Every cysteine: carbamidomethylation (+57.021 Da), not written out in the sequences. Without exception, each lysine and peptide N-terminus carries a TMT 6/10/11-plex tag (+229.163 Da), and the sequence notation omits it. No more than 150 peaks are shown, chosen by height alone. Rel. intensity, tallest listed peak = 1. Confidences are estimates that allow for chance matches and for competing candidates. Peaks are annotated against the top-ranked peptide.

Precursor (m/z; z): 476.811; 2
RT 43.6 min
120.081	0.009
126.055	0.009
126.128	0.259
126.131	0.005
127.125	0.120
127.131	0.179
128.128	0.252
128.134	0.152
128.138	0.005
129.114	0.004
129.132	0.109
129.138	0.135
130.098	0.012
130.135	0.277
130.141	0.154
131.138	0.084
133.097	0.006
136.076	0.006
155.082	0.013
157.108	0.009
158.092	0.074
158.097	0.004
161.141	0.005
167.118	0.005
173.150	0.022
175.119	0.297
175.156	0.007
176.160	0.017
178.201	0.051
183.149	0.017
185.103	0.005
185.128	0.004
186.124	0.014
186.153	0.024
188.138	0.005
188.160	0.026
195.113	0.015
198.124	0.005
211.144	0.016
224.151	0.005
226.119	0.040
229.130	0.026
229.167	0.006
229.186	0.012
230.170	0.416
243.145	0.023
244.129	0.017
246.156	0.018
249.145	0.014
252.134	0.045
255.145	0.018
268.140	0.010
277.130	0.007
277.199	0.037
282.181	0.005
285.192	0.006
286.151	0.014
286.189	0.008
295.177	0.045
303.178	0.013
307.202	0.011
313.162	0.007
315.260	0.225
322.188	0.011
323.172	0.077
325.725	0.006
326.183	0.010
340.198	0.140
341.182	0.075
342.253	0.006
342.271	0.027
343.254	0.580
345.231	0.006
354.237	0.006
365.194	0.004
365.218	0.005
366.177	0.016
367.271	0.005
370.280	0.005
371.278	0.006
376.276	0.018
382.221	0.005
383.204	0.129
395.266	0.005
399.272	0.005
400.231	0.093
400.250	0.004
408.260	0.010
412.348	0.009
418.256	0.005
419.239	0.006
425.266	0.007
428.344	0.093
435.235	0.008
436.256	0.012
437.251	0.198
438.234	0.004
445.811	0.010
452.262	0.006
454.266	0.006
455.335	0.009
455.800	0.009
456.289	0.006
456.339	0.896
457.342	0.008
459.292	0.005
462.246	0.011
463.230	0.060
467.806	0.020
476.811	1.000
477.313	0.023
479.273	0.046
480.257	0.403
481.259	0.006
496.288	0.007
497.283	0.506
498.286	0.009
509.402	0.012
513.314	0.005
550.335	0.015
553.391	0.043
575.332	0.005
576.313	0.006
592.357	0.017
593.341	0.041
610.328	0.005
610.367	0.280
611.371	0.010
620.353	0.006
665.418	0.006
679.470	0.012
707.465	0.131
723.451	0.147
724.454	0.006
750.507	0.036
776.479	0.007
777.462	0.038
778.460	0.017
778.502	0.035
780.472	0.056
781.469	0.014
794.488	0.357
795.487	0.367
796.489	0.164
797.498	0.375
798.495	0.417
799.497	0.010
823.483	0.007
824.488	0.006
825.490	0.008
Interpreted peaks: y1 (175.12); y2 (246.16); y3 (303.18); y4 (400.23); y5 (497.28); y5++ (249.15); y6 (610.37); b1 (343.25); b2 (456.34); b3 (553.39); b5 (707.47); b6 (778.50); y1-H2O (157.11); y1-NH3 (158.09); y2-NH3 (229.13); y3-NH3 (286.15); y4-H2O (382.22); y4-NH3 (383.20); y5-NH3 (480.26); y6-NH3 (593.34); a1 (315.26); a2 (428.34); a5 (679.47); a6 (750.51); parent-H2O++ (467.81); parent++ (476.81); internal PG (155.08); internal PP-CO (167.12); internal LP-CO (183.15); internal PP (195.11); internal LP (211.14); internal PGA (226.12); internal PPG (252.13); internal PPGA (323.17); internal LPPG (365.22); immonium R (129.11); whole tag (230.17); reporter (126.13); reporter (126.13); reporter (127.13); reporter (127.13); reporter (128.13); reporter (128.13); reporter (128.14); reporter (129.13); reporter (129.14); reporter (130.14); reporter (130.14); reporter (131.14); b2 isotope (457.34); parent++ isotope (477.31); y5-NH3 isotope (481.26); y5 isotope (498.29); y6 isotope (611.37)
Best candidate: LLPPGAR (secure, 99%)
Molecular formula: C41[13C]4H78N11[15N]O10
Calculated mass: 951.6068 Da
Explained intensity: 69%
Bond coverage: 6 of 6
Measured neutral mass: 951.607 Da

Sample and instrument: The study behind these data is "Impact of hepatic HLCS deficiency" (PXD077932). Material from Mus musculus was analysed. Sample details: run type: fraction series; material: liver; genotype: Hlcs floxed; time: 24 h fasted; tmt mix: eGFP-injected control and iCre-injected Hlcs liver knockout; fraction: 7. Digest: trypsin. MS instrument: Orbitrap Fusion Lumos | fragmentation: HCD.